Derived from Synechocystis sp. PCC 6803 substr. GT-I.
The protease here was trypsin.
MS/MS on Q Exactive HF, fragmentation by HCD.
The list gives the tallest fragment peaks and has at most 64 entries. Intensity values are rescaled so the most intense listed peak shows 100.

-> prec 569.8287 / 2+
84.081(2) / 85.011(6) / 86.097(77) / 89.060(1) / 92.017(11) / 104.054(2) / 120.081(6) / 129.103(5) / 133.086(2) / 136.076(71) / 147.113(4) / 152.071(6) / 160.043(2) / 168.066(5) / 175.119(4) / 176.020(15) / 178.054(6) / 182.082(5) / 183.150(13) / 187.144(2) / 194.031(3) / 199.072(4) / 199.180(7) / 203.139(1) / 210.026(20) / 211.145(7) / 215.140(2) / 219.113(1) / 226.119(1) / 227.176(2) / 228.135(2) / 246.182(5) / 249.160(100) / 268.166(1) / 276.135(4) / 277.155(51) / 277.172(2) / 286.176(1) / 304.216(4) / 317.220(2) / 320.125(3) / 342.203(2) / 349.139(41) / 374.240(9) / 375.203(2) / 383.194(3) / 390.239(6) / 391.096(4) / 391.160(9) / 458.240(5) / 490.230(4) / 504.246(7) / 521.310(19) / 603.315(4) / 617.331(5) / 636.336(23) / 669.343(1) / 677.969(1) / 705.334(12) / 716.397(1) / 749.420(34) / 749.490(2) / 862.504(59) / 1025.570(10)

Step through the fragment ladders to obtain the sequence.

A precursor at m/z 569.8287 with charge 2+ means a neutral mass of 1137.643 Da.

Here is the y series, read from the C-terminus and starting from water plus a proton (19.018):
y1 147.113: +128.095 = K
y2 246.182: +99.069 = V
y3 317.220: +71.038 = A
y4 374.240: +57.020 = G
y5 521.310: +147.070 = F
y6 636.336: +115.026 = D
y7 749.420: +113.084 = L/I
y8 862.504: +113.084 = L/I
y9 1025.570: +163.066 = Y
From the end of the y ladder to the whole peptide (MH+): 113.08 = L/I

Here is the b series, read from the N-terminus and starting from a proton (1.007):
b2 277.155: +276.148 = a gap consistent with L/I + Y
b3 390.239: +113.084 = L/I

This spectrum was matched to LYLLDFGAVK, which has a computed mass of 1137.643 Da. Telling L from I takes more than these masses.

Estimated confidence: 99%
Assignments: 249.160 [a2], 86.097 [imm(L/I)], 136.076 [imm(Y)], 862.504 [y8], 277.155 [b2], 749.420 [y7], 636.336 [y6], 521.310 [y5], 1025.570 [y9], 374.240 [y4], 391.160 [DFGA internal], 199.180 [LL-28 internal], 120.081 [imm(F)], 390.239 [b3], 246.182 [y2], 129.103 [y1-18], 276.135 [FGA internal], 147.113 [y1], 320.125 [DFG internal], 317.220 [y3], 227.176 [LL internal], 375.203 [FGAV internal], 228.135 [GAV internal], 342.203 [LLD internal], 84.081 [imm(K-17)]